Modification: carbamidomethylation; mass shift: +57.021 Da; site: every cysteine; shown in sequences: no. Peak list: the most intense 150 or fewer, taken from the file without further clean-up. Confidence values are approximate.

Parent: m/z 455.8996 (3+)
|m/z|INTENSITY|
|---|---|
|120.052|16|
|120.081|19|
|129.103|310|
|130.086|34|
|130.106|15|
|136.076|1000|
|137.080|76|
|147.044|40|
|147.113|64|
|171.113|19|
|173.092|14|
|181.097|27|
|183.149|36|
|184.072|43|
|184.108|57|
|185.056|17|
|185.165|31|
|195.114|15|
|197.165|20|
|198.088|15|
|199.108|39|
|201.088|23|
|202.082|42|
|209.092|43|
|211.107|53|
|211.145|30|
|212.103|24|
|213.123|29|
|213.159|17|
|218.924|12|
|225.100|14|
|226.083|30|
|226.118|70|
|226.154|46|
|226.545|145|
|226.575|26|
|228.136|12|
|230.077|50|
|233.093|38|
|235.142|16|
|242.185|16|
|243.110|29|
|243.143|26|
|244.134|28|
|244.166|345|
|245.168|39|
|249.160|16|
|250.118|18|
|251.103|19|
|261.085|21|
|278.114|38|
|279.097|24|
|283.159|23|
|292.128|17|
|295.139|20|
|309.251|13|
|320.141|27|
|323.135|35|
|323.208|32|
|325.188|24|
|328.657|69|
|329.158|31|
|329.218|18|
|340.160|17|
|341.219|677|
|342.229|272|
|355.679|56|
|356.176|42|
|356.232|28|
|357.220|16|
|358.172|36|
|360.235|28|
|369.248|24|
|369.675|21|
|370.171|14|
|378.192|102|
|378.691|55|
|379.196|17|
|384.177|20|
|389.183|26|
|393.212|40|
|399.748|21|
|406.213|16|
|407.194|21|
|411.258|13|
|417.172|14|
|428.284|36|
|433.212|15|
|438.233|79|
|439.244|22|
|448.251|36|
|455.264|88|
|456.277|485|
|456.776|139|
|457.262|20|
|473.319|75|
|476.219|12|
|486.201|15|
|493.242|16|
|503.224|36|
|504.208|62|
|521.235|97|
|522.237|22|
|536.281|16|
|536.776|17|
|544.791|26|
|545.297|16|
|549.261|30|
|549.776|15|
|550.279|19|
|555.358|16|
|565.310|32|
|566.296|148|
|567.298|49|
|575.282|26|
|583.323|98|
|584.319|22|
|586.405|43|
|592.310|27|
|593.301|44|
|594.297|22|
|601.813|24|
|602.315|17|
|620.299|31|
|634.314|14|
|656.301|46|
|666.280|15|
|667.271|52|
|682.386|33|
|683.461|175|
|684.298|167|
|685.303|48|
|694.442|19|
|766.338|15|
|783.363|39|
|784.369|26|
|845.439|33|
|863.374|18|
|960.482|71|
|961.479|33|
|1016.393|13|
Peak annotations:
mz,ion
129.103,y1-H2O
130.086,y1-NH3
130.106,y1-H2O M+1
136.076,imm. Y
137.080,imm. Y M+1
147.113,y1
171.113,y3^2
184.108,internal NP-CO
195.114,internal PP
212.103,internal NP
226.154,y2-H2O
228.136,y4^2
243.110,internal QN
243.143,internal NK
244.166,y2
245.168,y2 M+1
250.118,a2
251.103,internal DY-CO
261.085,b2-NH3
278.114,b2
279.097,internal DY
323.208,y3-H2O
340.160,internal QNP
341.219,y3
358.172,internal NKD
389.183,b3-NH3
406.213,b3
407.194,internal KDY
438.233,y4-NH3
493.242,a4
503.224,b4-H2O
504.208,b4-NH3
521.235,b4
522.237,b4 M+1
536.281,y9-NH3^2
544.791,y9^2
545.297,y9^2 M+1
566.296,y5-NH3
567.298,y5-NH3 M+1
583.323,y5
593.301,y10-NH3^2
601.813,y10^2
602.315,y10^2 M+1
656.301,a5
666.280,b5-H2O
667.271,b5-NH3
682.386,y6
684.298,b5
685.303,b5 M+1
766.338,b6-NH3
783.363,b6
784.369,b6 M+1
960.482,y8
961.479,y8 M+1
What it could be:
1. YNKDYVQNPPK (firm)
Molecular formula: C62H92N16O19
Mass error: +3.3 ppm
Matched intensity: 55%
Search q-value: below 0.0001
Protein: Maltose-binding periplasmic protein (Ferpe_0984, H9UC51)
Protein positions: 133-143
Species: Fervidobacterium pennivorans
Termini: one end was not made by the enzyme
Order taken from the database: none

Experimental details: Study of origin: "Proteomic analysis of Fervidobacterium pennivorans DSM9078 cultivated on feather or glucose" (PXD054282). Species: Fervidobacterium pennivorans DSM 9078. Recorded for this sample: strain: DSM 9078; genome: CP003260. Proteolytic enzyme: trypsin. Measured on Orbitrap Exploris 480.